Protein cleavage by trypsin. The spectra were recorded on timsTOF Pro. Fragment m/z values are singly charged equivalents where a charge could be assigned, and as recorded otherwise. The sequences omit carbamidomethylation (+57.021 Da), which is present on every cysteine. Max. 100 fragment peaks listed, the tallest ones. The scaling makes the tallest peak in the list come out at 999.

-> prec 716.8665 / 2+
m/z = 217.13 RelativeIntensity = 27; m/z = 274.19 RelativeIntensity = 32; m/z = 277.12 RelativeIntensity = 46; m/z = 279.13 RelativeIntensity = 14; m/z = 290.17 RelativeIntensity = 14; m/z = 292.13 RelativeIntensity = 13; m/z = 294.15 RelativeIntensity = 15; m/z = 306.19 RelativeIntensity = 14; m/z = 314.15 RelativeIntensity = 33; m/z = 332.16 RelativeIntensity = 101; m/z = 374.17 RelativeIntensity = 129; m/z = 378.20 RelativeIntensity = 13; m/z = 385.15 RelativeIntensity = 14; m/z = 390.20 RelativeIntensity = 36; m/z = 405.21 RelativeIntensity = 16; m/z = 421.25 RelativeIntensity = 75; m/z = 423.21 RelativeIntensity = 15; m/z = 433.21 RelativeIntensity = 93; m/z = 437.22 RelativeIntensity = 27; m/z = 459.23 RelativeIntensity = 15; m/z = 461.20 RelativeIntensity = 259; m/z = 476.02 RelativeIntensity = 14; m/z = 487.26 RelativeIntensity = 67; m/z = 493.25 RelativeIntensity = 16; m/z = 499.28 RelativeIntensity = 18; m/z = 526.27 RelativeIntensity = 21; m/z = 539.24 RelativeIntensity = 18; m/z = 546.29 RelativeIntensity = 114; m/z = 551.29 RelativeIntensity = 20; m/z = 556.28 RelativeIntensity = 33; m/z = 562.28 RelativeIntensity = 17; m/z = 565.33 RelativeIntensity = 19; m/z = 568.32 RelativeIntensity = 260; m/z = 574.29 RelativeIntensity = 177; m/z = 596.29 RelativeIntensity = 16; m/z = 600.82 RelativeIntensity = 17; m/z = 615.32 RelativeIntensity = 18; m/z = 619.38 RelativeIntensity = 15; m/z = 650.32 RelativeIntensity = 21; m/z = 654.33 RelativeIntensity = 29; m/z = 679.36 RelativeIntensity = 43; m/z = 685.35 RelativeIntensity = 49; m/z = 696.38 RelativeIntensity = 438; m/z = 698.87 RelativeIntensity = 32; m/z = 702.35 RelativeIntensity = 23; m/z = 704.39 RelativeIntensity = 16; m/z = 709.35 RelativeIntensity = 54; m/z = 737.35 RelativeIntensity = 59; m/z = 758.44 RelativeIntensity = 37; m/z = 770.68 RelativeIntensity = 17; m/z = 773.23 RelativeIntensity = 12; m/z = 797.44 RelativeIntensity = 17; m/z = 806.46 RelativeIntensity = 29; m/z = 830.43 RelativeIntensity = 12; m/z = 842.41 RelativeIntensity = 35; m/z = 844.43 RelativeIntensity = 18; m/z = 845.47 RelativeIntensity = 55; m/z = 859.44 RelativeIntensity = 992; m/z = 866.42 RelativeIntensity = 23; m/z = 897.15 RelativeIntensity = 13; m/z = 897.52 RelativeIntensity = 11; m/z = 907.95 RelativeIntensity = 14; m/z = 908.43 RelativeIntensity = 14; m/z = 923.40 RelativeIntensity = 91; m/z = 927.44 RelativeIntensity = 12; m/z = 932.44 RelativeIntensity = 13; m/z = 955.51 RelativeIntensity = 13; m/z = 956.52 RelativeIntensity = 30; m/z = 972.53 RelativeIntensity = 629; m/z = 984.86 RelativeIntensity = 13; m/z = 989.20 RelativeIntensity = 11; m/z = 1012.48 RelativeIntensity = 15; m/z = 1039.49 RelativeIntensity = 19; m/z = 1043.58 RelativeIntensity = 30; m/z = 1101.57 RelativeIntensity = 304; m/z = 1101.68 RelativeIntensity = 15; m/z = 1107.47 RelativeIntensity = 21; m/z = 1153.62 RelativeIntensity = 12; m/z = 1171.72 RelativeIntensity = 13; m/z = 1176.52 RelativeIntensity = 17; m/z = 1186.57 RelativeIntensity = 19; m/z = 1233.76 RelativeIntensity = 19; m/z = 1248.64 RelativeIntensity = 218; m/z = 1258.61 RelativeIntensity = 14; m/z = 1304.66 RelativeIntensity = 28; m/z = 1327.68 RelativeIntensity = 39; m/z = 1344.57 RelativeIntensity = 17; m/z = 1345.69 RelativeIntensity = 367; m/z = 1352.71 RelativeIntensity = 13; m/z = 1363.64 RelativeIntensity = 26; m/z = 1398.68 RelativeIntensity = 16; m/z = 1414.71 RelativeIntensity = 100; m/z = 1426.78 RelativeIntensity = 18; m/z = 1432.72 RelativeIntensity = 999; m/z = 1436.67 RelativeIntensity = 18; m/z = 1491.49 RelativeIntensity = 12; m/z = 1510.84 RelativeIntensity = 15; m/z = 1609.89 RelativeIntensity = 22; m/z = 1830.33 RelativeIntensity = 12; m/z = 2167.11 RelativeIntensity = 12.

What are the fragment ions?
y2 (274.19), y3 (421.25), y4 (568.32), y5 (696.38), y6 (859.44), y7 (972.53), y8 (1101.57), y8++ (551.29), y9 (1248.64), y10 (1345.69), b3 (332.16), b4 (461.20), b5 (574.29), b6 (737.35), b8 (1012.48), b10 (1258.61), y5-NH3 (679.36), y6-NH3 (842.41), y7-NH3 (955.51), y10-H2O (1327.68), b3-H2O (314.15), b5-H2O (556.28), a4 (433.21), a5 (546.29), a6 (709.35), precursor (1432.72), internal FE (277.12), internal YQ (292.13), internal PFE (374.17), internal FEL (390.20), internal LYQ (405.21)

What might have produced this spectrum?
* SPFELYQFFVR, probability 0.99

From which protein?
Tyrosine--tRNA ligase, mitochondrial (Yars2, Q8BYL4), residues 293 to 303.